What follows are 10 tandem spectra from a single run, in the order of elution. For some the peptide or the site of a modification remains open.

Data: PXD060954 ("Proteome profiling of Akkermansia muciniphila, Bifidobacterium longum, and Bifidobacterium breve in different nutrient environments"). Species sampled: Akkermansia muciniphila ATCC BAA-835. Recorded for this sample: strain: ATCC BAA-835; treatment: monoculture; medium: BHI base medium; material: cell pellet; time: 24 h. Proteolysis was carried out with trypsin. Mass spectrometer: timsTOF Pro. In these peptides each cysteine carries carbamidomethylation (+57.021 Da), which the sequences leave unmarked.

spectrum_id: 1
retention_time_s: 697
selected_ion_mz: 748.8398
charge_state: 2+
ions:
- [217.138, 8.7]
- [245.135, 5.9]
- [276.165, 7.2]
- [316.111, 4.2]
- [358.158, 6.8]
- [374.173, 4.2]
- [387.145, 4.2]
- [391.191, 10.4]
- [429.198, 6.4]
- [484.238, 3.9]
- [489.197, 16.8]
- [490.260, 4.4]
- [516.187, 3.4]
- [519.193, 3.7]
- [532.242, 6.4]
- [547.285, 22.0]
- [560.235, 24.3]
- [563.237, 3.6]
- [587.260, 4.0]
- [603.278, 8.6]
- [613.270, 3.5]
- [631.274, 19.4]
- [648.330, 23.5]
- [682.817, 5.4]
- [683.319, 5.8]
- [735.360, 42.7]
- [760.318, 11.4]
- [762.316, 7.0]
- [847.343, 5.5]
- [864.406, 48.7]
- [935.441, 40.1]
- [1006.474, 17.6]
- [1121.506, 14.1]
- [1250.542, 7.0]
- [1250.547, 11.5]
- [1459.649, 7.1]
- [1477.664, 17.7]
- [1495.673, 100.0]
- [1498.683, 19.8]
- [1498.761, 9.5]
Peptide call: MLEDAAESTGVDTR at M+2
Estimated probability: 0.99
Bonds covered: 11 of 13 | Taxon: Akkermansia muciniphila | Precursor neutral mass: 1495.665 Da (M+2 peak)
Identified fragments: {"a2": 217.138, "b2": 245.135, "y2": 276.165, "EDA internal": 316.111, "LED internal": 358.158, "b3": 374.173, "y3": 391.191, "LEDA internal": 429.198, "b4": 489.197, "y4": 490.260, "a5": 532.242, "y5": 547.285, "b5": 560.235, "a6": 603.278, "b6-H2O": 613.270, "b6": 631.274, "y6": 648.330, "y7": 735.360, "b7": 760.318, "b8": 847.343, "y8": 864.406, "y9": 935.441, "y10": 1006.474, "y11": 1121.506, "y12": 1250.547}

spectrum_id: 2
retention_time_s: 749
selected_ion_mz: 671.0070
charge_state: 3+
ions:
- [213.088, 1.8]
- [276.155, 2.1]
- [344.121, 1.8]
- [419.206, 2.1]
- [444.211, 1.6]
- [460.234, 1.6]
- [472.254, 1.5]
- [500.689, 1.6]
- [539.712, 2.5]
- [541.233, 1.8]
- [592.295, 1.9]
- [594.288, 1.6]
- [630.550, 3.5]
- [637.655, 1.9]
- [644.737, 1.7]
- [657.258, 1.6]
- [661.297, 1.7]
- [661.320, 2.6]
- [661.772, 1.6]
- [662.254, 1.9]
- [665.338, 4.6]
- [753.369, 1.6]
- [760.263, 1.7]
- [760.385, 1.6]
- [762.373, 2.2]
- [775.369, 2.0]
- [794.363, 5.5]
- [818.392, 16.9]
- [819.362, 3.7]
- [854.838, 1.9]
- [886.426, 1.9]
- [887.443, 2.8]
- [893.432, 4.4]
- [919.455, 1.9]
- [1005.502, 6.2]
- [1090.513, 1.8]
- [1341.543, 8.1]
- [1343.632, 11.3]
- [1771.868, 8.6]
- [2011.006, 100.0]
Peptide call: [Glu->pyro-Glu]-EKPQEAEVISVGTGGRDEK
Estimated probability: 0.65
Precursor neutral mass: 2009.999 Da
Identified fragments: {"y2": 276.155, "b5": 594.288, "y6": 661.320, "b6": 665.338, "y7": 762.373, "b7": 794.363, "b8": 893.432, "y10": 1005.502, "y17": 1771.868, "prec": 2011.006}

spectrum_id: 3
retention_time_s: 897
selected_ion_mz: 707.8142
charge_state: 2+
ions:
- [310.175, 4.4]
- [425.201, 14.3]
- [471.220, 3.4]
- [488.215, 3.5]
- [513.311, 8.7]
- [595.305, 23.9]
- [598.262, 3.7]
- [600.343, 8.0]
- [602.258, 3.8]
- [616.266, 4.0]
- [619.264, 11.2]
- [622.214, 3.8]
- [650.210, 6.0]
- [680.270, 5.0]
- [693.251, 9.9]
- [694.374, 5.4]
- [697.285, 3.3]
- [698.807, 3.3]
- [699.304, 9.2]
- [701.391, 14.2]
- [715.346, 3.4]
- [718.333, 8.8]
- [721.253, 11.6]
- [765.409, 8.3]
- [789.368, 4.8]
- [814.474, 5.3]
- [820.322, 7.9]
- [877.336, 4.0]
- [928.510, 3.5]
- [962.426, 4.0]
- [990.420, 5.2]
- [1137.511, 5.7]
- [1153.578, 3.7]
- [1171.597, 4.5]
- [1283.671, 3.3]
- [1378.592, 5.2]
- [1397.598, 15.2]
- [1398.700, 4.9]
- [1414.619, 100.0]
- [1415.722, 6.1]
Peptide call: unassigned
Precursor neutral mass: 1413.614 Da

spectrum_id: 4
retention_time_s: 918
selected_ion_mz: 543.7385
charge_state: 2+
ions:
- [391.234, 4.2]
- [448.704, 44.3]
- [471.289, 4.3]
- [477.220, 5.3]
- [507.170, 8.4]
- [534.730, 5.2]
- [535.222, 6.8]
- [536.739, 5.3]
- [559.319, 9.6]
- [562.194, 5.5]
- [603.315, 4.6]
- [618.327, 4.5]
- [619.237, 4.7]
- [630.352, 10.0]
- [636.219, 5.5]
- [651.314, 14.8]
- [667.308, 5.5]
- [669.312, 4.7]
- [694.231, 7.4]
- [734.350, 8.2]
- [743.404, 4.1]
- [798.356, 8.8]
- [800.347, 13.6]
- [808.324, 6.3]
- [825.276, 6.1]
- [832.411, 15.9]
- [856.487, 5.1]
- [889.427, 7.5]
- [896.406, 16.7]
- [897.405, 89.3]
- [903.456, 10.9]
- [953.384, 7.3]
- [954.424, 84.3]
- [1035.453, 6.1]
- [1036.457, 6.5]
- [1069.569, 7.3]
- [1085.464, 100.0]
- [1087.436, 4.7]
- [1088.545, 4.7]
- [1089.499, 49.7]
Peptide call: MGPM[Oxidation]MEMIK at M+3
Estimated probability: 0.35
Could also be: MGPMM[Oxidation]EMIK at M+3 (prob. 0.10)
Too few site-determining ions to place the modification firmly.
Precursor neutral mass: 1085.462 Da (M+3 peak)
Identified fragments under the best match: {"y3": 391.234, "y5": 651.314, "y6": 798.356}

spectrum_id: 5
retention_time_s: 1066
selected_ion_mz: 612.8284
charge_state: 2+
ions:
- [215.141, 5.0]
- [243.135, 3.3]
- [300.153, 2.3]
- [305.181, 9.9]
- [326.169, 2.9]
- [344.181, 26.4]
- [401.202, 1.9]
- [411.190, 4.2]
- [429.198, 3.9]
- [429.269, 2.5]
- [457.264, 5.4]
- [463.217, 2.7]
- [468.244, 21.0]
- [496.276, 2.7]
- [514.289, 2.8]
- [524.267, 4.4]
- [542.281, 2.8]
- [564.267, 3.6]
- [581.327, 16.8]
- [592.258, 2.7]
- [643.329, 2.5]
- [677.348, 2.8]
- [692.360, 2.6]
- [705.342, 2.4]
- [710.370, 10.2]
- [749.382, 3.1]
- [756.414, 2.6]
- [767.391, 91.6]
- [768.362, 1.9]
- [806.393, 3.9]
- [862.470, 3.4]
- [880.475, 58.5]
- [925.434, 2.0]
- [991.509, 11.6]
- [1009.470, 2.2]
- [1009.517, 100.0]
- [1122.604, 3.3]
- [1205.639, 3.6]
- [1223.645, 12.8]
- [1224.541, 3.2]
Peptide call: TIEIGELYTGK at M+1
Estimated probability: 0.99
Bonds covered: 8 of 10 | Taxon: Akkermansia muciniphila | Precursor neutral mass: 1223.642 Da (M+1 peak)
Identified fragments: {"b2": 215.141, "IE internal": 243.135, "EIG internal": 300.153, "y3": 305.181, "b3-H2O": 326.169, "b3": 344.181, "EIGE internal": 429.198, "a4": 429.269, "b4": 457.264, "GELY internal": 463.217, "y4": 468.244, "b5-H2O": 496.276, "b5": 514.289, "y5": 581.327, "b6": 643.329, "y6-H2O": 692.360, "y6": 710.370, "y7-H2O": 749.382, "b7": 756.414, "y7": 767.391, "y8-H2O": 862.470, "y8": 880.475, "y9-H2O": 991.509, "y9": 1009.517, "y10": 1122.604, "prec": 1223.645}

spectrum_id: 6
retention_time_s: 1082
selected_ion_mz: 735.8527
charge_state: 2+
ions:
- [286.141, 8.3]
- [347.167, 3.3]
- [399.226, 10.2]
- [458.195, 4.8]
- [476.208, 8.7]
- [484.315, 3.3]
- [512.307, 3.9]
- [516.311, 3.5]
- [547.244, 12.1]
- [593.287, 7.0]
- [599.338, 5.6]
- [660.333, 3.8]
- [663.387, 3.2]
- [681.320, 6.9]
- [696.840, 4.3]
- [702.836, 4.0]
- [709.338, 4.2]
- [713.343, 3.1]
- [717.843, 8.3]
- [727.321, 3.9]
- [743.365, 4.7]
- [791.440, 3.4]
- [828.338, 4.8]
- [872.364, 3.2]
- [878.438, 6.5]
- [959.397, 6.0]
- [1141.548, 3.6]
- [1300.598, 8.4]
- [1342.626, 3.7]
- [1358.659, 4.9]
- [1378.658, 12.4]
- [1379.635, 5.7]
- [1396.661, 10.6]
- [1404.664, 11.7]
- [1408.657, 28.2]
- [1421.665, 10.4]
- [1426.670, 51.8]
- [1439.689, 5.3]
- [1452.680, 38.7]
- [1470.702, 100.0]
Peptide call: unknown
Precursor neutral mass: 1469.691 Da

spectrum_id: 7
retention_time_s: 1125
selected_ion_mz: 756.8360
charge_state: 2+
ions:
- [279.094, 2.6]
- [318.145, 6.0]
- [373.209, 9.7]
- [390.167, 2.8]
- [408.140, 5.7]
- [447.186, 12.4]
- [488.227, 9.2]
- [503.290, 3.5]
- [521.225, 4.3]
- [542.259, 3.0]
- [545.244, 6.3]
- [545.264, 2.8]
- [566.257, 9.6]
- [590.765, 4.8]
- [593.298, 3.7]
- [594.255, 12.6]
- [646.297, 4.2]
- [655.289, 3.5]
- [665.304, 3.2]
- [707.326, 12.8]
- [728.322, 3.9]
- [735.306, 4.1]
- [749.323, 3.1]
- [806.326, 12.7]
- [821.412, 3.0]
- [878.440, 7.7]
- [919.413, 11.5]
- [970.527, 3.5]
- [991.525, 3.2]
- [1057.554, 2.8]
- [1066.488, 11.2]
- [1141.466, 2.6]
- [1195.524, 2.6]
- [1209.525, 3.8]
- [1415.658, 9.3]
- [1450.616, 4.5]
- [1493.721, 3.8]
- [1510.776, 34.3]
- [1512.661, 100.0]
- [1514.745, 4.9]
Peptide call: GPYEFICTGDPEK
Estimated probability: 0.99
Bonds covered: 9 of 12 | Taxon: Akkermansia muciniphila | Precursor neutral mass: 1511.657 Da
Identified fragments: {"b3": 318.145, "y3": 373.209, "PYE internal": 390.167, "b4": 447.186, "y4": 488.227, "y5": 545.264, "a5": 566.257, "b5": 594.255, "y6": 646.297, "b6": 707.326, "y12^2": 728.322, "y7": 806.326, "y8": 919.413, "y9": 1066.488, "y10": 1195.524, "prec": 1512.661}

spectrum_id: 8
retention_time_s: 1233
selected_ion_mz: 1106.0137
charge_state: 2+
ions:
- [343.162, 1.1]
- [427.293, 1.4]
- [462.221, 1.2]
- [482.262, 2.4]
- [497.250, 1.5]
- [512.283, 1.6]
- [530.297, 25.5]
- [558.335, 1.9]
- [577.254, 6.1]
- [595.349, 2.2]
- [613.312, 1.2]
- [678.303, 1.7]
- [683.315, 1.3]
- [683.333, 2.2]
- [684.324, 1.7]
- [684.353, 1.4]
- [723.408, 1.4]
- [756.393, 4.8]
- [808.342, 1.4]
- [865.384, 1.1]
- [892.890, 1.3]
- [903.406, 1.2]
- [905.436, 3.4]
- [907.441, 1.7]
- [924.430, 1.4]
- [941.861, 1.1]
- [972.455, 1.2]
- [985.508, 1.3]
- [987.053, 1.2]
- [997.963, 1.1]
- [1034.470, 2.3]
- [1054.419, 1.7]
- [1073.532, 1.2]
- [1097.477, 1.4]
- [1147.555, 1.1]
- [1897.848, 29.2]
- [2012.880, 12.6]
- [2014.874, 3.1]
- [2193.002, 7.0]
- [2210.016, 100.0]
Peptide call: VVDPAGGSW[Dioxidation]YLENLTDEASR
Estimated probability: 0.40
Precursor neutral mass: 2210.013 Da
Identified fragments: {"b5": 482.262, "y5": 577.254, "y6": 678.303, "b8": 683.333, "y15^2": 865.384, "y8": 905.436, "y9": 1034.470, "y10": 1147.555, "y17": 1897.848, "y18": 2012.880}

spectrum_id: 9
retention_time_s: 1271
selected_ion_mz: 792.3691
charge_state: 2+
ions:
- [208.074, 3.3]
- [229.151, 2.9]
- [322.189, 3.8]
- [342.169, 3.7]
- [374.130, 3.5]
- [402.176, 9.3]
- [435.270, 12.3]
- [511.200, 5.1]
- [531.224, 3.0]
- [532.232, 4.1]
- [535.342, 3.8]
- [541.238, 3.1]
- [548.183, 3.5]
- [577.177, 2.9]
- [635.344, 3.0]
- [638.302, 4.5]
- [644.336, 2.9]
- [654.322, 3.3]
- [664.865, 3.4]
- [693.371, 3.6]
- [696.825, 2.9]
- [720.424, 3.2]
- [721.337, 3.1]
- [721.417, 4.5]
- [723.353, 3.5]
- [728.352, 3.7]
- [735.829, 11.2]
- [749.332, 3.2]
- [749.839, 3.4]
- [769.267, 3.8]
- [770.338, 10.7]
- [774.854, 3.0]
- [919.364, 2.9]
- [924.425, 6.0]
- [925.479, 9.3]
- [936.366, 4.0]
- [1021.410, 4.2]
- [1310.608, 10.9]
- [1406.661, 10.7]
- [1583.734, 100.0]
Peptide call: LCQEEGM[Oxidation]WVLFR
Estimated probability: 0.50
Could also be: ICQEEGM[Oxidation]WVLFR (prob. 0.50)
Mass alone cannot separate the I and L versions.
Precursor neutral mass: 1582.724 Da
Identified fragments under the best match: {"y2": 322.189, "b3": 402.176, "y3": 435.270, "b4": 531.224, "y5": 720.424, "y11^2": 735.829, "y10": 1310.608, "y11-CH4SO": 1406.661, "prec": 1583.734}

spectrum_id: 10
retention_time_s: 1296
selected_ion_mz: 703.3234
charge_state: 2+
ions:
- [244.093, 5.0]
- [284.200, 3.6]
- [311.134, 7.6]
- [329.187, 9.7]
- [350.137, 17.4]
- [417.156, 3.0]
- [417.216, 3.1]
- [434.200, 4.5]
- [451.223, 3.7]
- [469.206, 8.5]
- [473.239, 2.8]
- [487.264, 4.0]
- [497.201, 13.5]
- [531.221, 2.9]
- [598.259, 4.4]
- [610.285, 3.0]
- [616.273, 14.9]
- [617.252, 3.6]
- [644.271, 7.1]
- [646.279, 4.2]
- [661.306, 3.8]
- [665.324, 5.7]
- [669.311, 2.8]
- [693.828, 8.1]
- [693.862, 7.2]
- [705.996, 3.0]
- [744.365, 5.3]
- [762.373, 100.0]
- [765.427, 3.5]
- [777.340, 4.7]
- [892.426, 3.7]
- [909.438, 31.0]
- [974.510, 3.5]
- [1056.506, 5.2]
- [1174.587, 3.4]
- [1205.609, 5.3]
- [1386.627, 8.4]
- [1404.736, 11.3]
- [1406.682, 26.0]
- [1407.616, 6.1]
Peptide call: GEYFFPVDW[Trp->Kynurenin]NK
Estimated probability: 0.85
Bonds covered: 6 of 10 | Taxon: Akkermansia muciniphila | Precursor neutral mass: 1404.632 Da
Identified fragments: {"YF internal": 311.134, "b3": 350.137, "y3-NH3": 434.200, "y3": 451.223, "a4": 469.206, "b4": 497.201, "y9^2": 610.285, "a5": 616.273, "b5": 644.271, "y5": 665.324, "y6-H2O": 744.365, "y6": 762.373, "y7-NH3": 892.426, "y7": 909.438, "y8": 1056.506}